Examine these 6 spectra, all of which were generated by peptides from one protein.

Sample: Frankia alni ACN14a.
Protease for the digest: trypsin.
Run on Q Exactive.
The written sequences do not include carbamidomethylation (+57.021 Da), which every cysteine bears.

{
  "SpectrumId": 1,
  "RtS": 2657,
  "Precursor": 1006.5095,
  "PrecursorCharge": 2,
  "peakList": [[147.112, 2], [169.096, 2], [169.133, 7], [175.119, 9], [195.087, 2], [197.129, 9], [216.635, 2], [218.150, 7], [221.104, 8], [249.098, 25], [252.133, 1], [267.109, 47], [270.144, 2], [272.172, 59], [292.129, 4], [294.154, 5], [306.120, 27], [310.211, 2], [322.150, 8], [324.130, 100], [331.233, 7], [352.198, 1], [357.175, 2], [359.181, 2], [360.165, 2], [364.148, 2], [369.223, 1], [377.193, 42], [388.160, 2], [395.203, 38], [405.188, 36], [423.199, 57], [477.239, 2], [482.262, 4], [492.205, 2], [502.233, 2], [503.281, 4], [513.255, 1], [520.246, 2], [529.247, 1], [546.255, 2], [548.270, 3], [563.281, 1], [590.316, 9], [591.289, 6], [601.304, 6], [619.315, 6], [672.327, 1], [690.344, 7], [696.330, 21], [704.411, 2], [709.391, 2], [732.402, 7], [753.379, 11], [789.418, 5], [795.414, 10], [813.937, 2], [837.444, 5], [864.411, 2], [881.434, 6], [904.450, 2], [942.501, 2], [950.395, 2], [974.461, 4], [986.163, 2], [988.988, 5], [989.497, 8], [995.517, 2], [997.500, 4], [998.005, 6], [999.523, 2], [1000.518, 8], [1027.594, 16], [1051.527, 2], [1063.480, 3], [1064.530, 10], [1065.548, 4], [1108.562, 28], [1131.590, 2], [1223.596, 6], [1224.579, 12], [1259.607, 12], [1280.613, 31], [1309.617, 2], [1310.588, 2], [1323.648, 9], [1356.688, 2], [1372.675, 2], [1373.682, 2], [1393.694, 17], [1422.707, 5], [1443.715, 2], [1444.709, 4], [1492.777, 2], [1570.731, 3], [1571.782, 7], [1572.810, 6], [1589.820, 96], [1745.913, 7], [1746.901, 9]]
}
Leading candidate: EHGVPVIGDGGLQYSGDIAK (0.99)
Fragment ions: b3 (324.130) | y16 (1589.820) | b4 (423.199) | b2 (267.109) | a4 (395.203) | b4-H2O (405.188) | y13 (1280.613) | y11 (1108.562) | b3-H2O (306.120) | b2-H2O (249.098) | y14 (1393.694) | y7 (753.379) | y16^2+ (795.414) | y6 (590.316) | int VP (197.129) | y16-H2O (1571.782) | y18 (1745.913) | y2 (218.150) | int VP-CO (169.133) | y3 (331.233) | b7 (732.402) | precursor-NH3^2+ (998.005) | y16-NH3 (1572.810) | y12 (1223.596) | b6 (619.315) | y8 (881.434) | b6-H2O (601.304) | b14 (1422.707) | b8 (789.418) | int HGV (294.154) | y5 (503.281) | precursor-H2O^2+ (997.500) | int PVIGD (482.262) | int QY (292.129) | y15 (1492.777) | y8-NH3 (864.411) | int PVI (310.211) | y1 (147.112) | b5 (520.246) | a7 (704.411) | int GDIA (357.175) | b12 (1131.590) | b9 (904.450) | y10 (1051.527) | b5-H2O (502.233) | int HG (195.087)

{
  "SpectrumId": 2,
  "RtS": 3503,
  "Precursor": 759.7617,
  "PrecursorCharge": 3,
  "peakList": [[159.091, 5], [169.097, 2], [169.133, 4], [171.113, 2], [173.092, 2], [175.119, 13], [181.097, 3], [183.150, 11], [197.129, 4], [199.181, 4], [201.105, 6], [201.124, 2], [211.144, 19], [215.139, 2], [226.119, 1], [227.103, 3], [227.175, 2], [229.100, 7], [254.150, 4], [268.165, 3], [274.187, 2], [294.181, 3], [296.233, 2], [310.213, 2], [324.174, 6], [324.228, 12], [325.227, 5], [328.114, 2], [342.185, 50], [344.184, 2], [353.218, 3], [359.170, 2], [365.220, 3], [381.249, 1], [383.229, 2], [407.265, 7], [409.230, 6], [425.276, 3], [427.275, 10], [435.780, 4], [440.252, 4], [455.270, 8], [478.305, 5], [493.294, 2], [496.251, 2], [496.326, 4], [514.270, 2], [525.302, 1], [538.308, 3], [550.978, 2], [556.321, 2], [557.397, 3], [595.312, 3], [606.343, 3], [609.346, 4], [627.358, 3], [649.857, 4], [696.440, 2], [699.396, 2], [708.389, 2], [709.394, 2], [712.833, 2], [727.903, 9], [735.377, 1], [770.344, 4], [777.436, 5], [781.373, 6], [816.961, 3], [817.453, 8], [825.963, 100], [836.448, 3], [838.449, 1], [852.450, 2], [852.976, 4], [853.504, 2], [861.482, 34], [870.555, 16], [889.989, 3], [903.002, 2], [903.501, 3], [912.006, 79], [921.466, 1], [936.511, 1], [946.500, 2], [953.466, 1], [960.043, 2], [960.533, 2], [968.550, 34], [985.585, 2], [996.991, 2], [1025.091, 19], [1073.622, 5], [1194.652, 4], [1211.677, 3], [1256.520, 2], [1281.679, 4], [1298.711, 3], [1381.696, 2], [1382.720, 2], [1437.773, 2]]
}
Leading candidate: MPLITAPVGVSPEDALELLRR (0.99)
Fragment ions: y15^2+ (825.963) | y17^2+ (912.006) | b3 (342.185) | y16^2+ (861.482) | y18^2+ (968.550) | y19^2+ (1025.091) | int PL (211.144) | y7 (870.555) | y1 (175.119) | int PLI (324.228) | int PL-CO (183.150) | y3-NH3 (427.275) | y13^2+ (727.903) | b4 (455.270) | y15-NH3^2+ (817.453) | b2 (229.100) | a2 (201.105) | b3-H2O (324.174) | y20^2+ (1073.622) | y14^2+ (777.436) | y11-NH3 (1281.679) | y7^2+ (435.780) | y11^2+ (649.857) | int LI-CO (199.181) | int PV (197.129) | y16-NH3^2+ (852.976) | y10-NH3 (1194.652) | b6-H2O (609.346) | int PVGVS (440.252) | int PV-CO (169.133) | int PVG (254.150) | b5-H2O (538.308) | y17-NH3^2+ (903.501) | int PLIT (425.276) | y15-H2O^2+ (816.961) | y10^2+ (606.343) | int PE (227.103) | int APV (268.165) | y11 (1298.711) | int PVGV (353.218) | b6 (627.358) | y10 (1211.677) | y17-H2O^2+ (903.002) | b5 (556.321) | int AP (169.097) | y12^2+ (699.396) | int IT (215.139) | int LI (227.175) | y8 (985.585) | y13-NH3 (1437.773) | y18-NH3^2+ (960.043) | int ITAP (383.229) | y8^2+ (493.294) | int TA (173.092)

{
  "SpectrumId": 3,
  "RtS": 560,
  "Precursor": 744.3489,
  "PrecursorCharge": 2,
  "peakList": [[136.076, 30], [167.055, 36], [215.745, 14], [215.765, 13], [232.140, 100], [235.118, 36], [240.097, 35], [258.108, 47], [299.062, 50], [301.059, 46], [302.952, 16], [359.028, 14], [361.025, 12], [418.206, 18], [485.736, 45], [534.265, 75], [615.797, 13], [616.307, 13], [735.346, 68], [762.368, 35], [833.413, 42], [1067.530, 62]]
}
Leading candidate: EQYPHATKDADGR (0.99)
Fragment ions: y2 (232.140) | y10^2+ (534.265) | precursor-H2O^2+ (735.346) | y10 (1067.530) | b2 (258.108) | y9^2+ (485.736) | y8 (833.413) | int PH (235.118) | y7 (762.368) | b2-H2O (240.097) | immonium Y (136.076) | y4 (418.206) | y11^2+ (615.797)

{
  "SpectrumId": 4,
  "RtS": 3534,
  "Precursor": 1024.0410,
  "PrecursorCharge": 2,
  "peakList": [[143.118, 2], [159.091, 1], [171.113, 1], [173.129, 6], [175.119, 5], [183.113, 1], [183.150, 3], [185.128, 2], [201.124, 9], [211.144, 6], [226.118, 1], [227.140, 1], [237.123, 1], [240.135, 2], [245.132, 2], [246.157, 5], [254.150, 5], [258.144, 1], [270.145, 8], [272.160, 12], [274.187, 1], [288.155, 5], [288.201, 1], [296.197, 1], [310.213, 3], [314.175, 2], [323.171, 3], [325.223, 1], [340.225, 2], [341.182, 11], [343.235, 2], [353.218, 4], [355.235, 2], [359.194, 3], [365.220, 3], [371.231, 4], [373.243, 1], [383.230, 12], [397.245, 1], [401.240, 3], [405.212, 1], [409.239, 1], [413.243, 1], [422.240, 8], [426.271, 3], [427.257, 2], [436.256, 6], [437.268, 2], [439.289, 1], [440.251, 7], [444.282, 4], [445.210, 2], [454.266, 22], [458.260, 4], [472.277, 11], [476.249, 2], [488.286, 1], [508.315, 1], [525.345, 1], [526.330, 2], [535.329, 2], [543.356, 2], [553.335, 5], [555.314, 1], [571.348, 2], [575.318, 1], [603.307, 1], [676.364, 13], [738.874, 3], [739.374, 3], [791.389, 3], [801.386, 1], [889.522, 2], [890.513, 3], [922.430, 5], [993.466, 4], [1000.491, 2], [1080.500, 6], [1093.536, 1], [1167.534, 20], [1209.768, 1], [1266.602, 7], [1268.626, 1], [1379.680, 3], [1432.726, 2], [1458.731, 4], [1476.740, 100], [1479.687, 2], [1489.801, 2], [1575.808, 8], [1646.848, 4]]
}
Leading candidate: SISLAVPLVSSAMDTVTEAR (0.99)
Fragment ions: y14 (1476.740) | b5-H2O (454.266) | y11 (1167.534) | y6 (676.364) | b4-H2O (383.230) | int SLA (272.160) | b5 (472.277) | b2 (201.124) | y15 (1575.808) | b3-H2O (270.145) | y12 (1266.602) | y10 (1080.500) | int PL (211.144) | a2 (173.129) | b3 (288.155) | y2 (246.157) | int SLA-H2O (254.150) | y1 (175.119) | y8 (922.430) | b6-H2O (553.335) | int SLAV (371.231) | y9 (993.466) | y14-H2O (1458.731) | a5 (444.282) | y16 (1646.848) | b4 (401.240) | int PL-CO (183.150) | int VPL (310.213) | y14^2+ 13C (739.374) | y14^2+ (738.874) | y13 (1379.680) | y7 (791.389) | b6 (571.348) | y4 (476.249) | int LA (185.128) | int AV-CO (143.118) | y5 (575.318) | b2-H2O (183.113) | int AV (171.113) | int PLVS (397.245) | a4 (373.243) | int PLVSSA (555.314)

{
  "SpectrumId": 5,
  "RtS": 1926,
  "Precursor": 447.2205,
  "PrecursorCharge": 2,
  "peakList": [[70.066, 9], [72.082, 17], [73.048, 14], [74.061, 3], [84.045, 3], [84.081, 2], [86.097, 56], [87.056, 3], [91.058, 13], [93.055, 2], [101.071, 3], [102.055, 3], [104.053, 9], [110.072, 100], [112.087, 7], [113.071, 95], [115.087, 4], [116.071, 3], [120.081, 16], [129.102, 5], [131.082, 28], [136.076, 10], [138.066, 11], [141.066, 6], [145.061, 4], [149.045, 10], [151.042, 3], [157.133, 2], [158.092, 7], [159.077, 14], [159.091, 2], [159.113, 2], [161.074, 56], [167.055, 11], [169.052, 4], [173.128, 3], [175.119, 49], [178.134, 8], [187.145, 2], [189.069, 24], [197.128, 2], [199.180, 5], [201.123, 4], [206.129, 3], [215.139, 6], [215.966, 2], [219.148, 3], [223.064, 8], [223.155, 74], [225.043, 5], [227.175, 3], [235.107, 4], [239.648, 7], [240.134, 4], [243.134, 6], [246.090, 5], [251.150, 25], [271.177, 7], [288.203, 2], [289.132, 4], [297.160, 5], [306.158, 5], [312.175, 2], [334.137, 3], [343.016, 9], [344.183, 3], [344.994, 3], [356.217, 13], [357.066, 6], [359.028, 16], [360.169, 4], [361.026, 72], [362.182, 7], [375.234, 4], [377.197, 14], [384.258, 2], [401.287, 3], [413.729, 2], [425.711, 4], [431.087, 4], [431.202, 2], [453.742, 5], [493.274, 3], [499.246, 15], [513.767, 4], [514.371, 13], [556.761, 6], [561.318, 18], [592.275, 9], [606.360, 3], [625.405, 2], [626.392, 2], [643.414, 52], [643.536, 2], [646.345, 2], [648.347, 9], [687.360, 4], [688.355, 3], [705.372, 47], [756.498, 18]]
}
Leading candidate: GMGSLAAMR (0.99)
Fragment ions: a2 (161.074) | immonium L/I (86.097) | y1 (175.119) | y7 (705.372) | b2 (189.069) | y5 (561.318) | y3 (377.197) | y6 (648.347) | immonium M (104.053) | y1-NH3 (158.092) | immonium R-NH3 (112.087) | b3 (246.090) | y2 (306.158) | y7-H2O (687.360) | y2-NH3 (289.132) | y3-NH3 (360.169) | y7-H2O^2+ (344.183)
Likely also present: HIEIIIR (2+, m/z 447.28): b2 (251.150) | y2 (288.203) | y3 (401.287) | b4 (493.274) | y4 (514.371) | b5 (606.360) | y5 (643.414) | y6 (756.498)

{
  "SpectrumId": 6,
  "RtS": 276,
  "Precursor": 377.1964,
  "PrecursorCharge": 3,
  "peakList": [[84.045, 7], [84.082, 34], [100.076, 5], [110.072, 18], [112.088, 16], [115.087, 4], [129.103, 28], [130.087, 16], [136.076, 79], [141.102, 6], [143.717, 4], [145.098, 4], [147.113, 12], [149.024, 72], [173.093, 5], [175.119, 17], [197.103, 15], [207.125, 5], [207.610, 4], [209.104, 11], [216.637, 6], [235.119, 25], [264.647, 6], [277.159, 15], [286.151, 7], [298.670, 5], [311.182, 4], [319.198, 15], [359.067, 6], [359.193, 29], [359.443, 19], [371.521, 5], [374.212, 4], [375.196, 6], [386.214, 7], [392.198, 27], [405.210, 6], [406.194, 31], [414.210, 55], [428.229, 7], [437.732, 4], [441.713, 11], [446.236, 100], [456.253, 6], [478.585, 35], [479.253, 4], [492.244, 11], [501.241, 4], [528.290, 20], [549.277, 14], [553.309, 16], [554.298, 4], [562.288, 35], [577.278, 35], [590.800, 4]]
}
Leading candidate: REQYPHATK (0.99)
Fragment ions: immonium Y (136.076) | b3 (414.210) | b4 (577.278) | immonium K-NH3 (84.082) | b6^2+ (406.194) | y1-H2O (129.103) | immonium H (110.072) | y1-NH3 (130.087) | immonium R-NH3 (112.088) | y5 (553.309) | y3 (319.198) | y5^2+ (277.159) | a4 (549.277) | y1 (147.113) | b7^2+ (441.713) | b8^2+ (492.244) | a3 (386.214) | b2 (286.151) | immonium E-H2O (84.045) | y4 (456.253) | precursor-NH3^3+ (371.521) | b3^2+ (207.610)

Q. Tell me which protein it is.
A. Inosine-5'-monophosphate dehydrogenase (guaB, Q0RRL5).

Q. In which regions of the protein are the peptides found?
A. SISLAVPLVSSAMDTVTEAR (47-66), MPLITAPVGVSPEDALELLRR (166-186), REQYPHATK (213-221), EQYPHATKDADGR (214-226), EHGVPVIGDGGLQYSGDIAK (345-364), GMGSLAAMR (402-410).

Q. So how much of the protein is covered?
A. 84 of 510 residues; coverage 16%.